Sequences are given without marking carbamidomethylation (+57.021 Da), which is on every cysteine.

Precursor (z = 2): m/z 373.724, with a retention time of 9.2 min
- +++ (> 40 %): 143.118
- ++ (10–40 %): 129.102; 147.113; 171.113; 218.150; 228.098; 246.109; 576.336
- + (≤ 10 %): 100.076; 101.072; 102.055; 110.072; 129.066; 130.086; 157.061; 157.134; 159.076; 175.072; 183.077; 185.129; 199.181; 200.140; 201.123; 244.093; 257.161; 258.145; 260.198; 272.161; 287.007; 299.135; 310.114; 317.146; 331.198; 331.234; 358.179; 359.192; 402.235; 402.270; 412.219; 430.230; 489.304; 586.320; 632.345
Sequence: AVSSAIAK
Match confidence: confident, 99%
Next best: none
Mods: none
Elemental formula: C32H59N9O11
Monoisotopic mass: 745.4334 Da
Intensity explained: 83%
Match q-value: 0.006
Protein match: Talin-1 (Tln1, P26039)
Position in protein: 1097-1104
Protein's organism: Mus musculus
Order taken from the database: A1-V2
Peak annotations: 129.102 is y1-H2O | 130.086 is y1-NH3 | 143.118 is a2 | 147.113 is y1 | 157.061 is internal SS-H2O | 157.134 is internal AI-CO | 159.076 is internal SA | 171.113 is b2 | 175.072 is internal SS | 185.129 is internal AI | 200.140 is y2-H2O | 201.123 is y2-NH3 | 218.150 is y2 | 228.098 is internal SSA-H2O | 246.109 is internal SSA | 258.145 is b3 | 272.161 is internal SAI | 331.234 is y3 | 359.192 is internal SSAI | 402.270 is y4 | 489.304 is y5 | 576.336 is y6

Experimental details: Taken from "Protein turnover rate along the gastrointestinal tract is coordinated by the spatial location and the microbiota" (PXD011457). The sample was taken from Mus musculus. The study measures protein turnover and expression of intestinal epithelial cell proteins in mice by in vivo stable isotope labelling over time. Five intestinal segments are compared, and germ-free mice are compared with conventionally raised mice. Recorded for this sample: treatment: germ-free. Protein digestion was performed with trypsin. Acquired with HCD fragmentation.